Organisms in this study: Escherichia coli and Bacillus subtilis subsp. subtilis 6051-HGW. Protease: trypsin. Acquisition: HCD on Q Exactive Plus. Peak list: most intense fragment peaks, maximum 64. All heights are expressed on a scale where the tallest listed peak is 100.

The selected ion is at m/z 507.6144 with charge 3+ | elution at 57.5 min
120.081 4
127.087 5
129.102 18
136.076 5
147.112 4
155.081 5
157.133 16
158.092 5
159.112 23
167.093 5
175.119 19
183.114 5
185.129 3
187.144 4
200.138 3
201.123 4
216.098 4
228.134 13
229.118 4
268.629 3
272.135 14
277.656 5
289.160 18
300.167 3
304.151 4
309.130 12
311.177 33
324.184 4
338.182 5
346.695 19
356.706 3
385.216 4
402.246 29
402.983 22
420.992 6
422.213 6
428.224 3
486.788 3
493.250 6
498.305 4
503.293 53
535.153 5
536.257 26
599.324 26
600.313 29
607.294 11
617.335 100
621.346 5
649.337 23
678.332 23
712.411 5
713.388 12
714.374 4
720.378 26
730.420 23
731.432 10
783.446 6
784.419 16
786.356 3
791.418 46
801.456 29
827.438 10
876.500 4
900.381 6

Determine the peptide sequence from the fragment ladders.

The precursor ion (m/z 507.6144, charge 3+) has a neutral mass of 1519.821 Da.

y series, read from the C-terminus, starting from water plus a proton (19.018):
y1 175.119: +156.101 = R
y2 289.160: +114.041 = N
y3 402.246: +113.086 = L/I
y4 503.293: +101.047 = T
y5 617.335: +114.042 = N
y6 730.420: +113.085 = L/I
y7 801.456: +71.036 = A
Interval from the last y ion to the full peptide (MH+): 719.37 = a gap (residues unknown)

The b series is read from the N-terminus and starts from a proton (1.007):
b2 228.134: +227.127 = perhaps A + R, or L/I + N, or Q + V (order unknown)
b3 422.213: +194.079 = H(+57.02)
b4 536.257: +114.044 = N
b5 649.337: +113.080 = L/I
b6 720.378: +71.041 = A
b7 791.418: +71.040 = A

From these steps alone: (227.127 Da)H[Carbamidomethyl]NLAALNTLNR. L = Leu or Ile.

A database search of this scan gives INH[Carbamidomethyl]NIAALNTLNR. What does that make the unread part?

IN accounts for the 227.127 gap (calc. 227.127).
Total: 1519.822 Da calculated, 1519.821 Da from the precursor.

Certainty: probable
Peak annotations: 617.335 y_5, 503.293 y_4, 791.418 b_7, 600.313 y_5-NH3, 801.456 y_7, 402.246 y_3, 720.378 b_6, 536.257 b_4, 599.324 y_5-H2O, 730.420 y_6, 649.337 b_5, 175.119 y_1, 289.160 y_2, 157.133 internal IA-CO, 272.135 y_2-NH3, 228.134 b_2, 713.388 y_6-NH3, 309.130 internal NH[Carbamidomethyl], 422.213 b_3, 783.446 y_7-H2O, 493.250 internal H[Carbamidomethyl]NIA, 621.346 a_5, 158.092 y_1-NH3, 712.411 y_6-H2O, 385.216 y_3-NH3, 216.098 internal NT, 300.167 y_5-H2O++, 268.629 b_4++, 185.129 internal IA, 356.706 y_6-H2O++, 200.138 a_2